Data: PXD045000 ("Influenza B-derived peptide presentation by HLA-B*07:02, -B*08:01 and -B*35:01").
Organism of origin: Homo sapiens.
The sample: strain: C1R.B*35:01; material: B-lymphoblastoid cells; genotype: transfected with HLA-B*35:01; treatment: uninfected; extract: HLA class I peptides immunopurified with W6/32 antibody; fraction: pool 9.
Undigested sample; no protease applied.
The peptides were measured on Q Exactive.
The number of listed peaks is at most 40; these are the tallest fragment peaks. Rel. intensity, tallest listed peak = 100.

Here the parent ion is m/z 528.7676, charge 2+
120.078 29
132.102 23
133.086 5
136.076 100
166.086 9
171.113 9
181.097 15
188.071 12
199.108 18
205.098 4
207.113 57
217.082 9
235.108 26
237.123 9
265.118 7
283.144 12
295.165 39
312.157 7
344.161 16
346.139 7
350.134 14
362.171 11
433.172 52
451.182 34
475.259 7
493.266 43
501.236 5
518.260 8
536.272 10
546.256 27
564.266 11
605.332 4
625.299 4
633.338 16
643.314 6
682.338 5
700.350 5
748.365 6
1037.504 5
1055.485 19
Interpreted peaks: y1 at 132.102, y2 at 295.165, y4 at 493.266, b2 at 235.108, b3 at 350.134, b4 at 451.182, b5 at 564.266, y4-H2O at 475.259, b4-H2O at 433.172, b5-H2O at 546.256, b6-H2O at 643.314, a2 at 207.113, a5 at 536.272, internal-PT-CO at 171.113, internal-PT-H2O at 181.097, internal-PT at 199.108, internal-DT at 217.082, internal-TY-CO at 237.123, internal-TY at 265.118, internal-PTY-H2O at 344.161, internal-PTY at 362.171, imm(Y) at 136.076
Peptide: SFDTIPTYL - 99%
Molecular formula: C50H73N9O16; Bonds covered: 6 of 8; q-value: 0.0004; Source protein: ATP-binding cassette sub-family G member 1 (ABCG1, P45844); Protein's organism: Homo sapiens; Residues whose order the peaks leave open: S1-F2, P6-T7